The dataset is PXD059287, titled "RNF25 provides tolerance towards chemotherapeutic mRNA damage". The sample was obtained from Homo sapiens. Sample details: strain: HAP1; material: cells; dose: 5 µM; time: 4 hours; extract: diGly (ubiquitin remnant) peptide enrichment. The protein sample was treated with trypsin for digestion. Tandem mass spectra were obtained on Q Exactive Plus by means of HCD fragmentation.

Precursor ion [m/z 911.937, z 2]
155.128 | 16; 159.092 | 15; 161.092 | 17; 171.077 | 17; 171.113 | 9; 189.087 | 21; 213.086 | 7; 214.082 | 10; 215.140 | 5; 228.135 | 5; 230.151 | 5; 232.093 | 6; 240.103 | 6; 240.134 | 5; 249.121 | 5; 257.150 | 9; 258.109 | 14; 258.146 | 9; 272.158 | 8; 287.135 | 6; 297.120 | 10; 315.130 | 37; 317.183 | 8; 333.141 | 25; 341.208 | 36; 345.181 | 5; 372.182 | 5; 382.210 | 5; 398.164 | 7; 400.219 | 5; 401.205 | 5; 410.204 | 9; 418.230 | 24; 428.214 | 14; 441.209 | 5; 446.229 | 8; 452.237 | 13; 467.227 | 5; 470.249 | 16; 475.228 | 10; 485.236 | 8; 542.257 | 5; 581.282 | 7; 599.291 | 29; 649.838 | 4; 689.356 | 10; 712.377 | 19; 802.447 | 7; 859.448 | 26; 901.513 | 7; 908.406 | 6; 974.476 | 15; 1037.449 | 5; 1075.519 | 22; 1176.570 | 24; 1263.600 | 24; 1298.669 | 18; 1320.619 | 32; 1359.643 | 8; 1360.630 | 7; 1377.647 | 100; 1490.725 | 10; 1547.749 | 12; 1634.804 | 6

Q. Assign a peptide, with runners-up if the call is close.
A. TSSGLGGSTTDFLEEWK[Label:13C(6)15N(2)] - 0.99

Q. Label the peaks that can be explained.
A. 155.128 -> y1, 159.092 -> imm. W, 161.092 -> a2, 171.077 -> b2-H2O, 171.113 -> internal GL, 189.087 -> b2, 214.082 -> internal SSG-H2O, 228.135 -> internal GLG, 232.093 -> internal SSG, 240.134 -> internal SGL-H2O, 258.109 -> b3-H2O, 258.146 -> internal SGL, 315.130 -> b4-H2O, 333.141 -> b4, 341.208 -> y2, 345.181 -> internal SSGL, 418.230 -> a5, 428.214 -> b5-H2O, 446.229 -> b5, 452.237 -> y3-H2O, 470.249 -> y3, 485.236 -> b6-H2O, 542.257 -> b7-H2O, 581.282 -> y4-H2O, 599.291 -> y4, 712.377 -> y5, 859.448 -> y6, 974.476 -> y7, 1075.519 -> y8, 1176.570 -> y9, 1263.600 -> y10, 1320.619 -> y11, 1359.643 -> y12-H2O, 1360.630 -> y12-NH3, 1377.647 -> y12, 1490.725 -> y13, 1547.749 -> y14

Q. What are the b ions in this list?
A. b2, b4 and b5.

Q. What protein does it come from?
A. PRKC apoptosis WT1 regulator protein (PAWR, Q96IZ0), residues 8 to 24.